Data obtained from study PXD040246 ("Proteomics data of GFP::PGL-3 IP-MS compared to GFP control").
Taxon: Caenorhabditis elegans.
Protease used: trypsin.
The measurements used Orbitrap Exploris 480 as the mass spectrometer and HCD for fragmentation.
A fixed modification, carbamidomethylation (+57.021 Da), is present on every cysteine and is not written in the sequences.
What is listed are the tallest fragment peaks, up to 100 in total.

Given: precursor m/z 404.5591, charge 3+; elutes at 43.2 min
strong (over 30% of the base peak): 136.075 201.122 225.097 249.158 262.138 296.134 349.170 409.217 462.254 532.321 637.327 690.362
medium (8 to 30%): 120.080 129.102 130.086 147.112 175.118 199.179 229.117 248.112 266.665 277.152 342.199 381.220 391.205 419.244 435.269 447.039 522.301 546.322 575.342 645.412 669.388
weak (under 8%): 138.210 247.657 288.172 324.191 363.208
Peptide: HSALIDILSDK (confidence 99%)
Modifications: none
Calculated monoisotopic mass: 1210.6558 Da
Precursor mass error: -0.2 ppm
Cleavages seen: 9 of 10
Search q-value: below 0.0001
Order taken from the database: H1-S2
Ions assigned: 147.112 = y(1), 262.138 = y(2), 349.170 = y(3), 462.254 = y(4), 575.342 = y(5), 288.172 = y(5)²⁺, 690.362 = y(6), 225.097 = b(2), 296.134 = b(3), 409.217 = b(4), 522.301 = b(5), 637.327 = b(6), 129.102 = y(1)-H2O, 130.086 = y(1)-NH3, 391.205 = b(4)-H2O, 381.220 = a(4), 201.122 = internal LS, 229.117 = internal ID, 342.199 = internal LID